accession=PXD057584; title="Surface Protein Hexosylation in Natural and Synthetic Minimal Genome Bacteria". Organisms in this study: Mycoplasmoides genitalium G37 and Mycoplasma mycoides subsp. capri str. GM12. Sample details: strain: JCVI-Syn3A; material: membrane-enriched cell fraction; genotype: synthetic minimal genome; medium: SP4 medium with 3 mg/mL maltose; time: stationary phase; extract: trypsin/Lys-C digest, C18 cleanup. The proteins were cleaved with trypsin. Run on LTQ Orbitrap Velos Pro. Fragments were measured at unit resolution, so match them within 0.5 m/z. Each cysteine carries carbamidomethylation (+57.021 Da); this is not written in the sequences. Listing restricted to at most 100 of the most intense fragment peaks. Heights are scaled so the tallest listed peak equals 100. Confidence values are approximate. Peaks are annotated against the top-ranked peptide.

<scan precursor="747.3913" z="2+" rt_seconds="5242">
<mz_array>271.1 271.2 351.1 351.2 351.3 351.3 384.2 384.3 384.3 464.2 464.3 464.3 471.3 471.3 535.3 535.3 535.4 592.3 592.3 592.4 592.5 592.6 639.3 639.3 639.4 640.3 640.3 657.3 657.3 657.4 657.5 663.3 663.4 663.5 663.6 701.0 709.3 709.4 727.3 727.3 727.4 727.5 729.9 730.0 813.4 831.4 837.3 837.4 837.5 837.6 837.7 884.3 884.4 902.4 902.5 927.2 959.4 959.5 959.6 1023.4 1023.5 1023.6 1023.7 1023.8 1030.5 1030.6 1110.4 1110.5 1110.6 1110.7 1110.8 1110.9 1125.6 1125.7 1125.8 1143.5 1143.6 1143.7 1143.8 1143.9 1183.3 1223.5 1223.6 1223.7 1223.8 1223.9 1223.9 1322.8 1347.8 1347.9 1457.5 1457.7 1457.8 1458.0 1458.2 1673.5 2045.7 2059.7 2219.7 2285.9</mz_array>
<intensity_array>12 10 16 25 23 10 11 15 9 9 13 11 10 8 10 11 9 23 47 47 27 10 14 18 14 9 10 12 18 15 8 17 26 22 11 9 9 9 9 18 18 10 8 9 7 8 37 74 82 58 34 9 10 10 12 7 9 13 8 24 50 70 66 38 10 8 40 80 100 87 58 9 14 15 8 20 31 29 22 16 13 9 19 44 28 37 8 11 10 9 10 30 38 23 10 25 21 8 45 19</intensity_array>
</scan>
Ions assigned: y3 (351.2), y4 (464.3), y5 (535.3), y6 (592.4), y7 (663.4), y9 (837.5), y10 (1023.6), y11 (1110.6), y12 (1223.7), y13 (1322.8), b3 (271.1), b4 (384.3), b5 (471.3), b6 (657.3), b8 (831.4), b9 (902.5), b10 (959.5), b11 (1030.5), b12 (1143.6), b14 (1347.8), b6-H2O (639.3), b7-NH3 (727.3), b8-H2O (813.4), b9-H2O (884.4), b12-H2O (1125.7)
Best hit: GNVLSWSSAGAIGFK
Estimated confidence: 0.99
Modified residues: none
Formula: C68H104N18O20
Monoisotopic mass: 1492.7674 Da
Share of listed intensity explained: 28%
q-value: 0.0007
Protein: Small ribosomal subunit protein uS11 (rpsK, Q6MSP8)
Residues: 39-53
Measured neutral mass: 1492.768 Da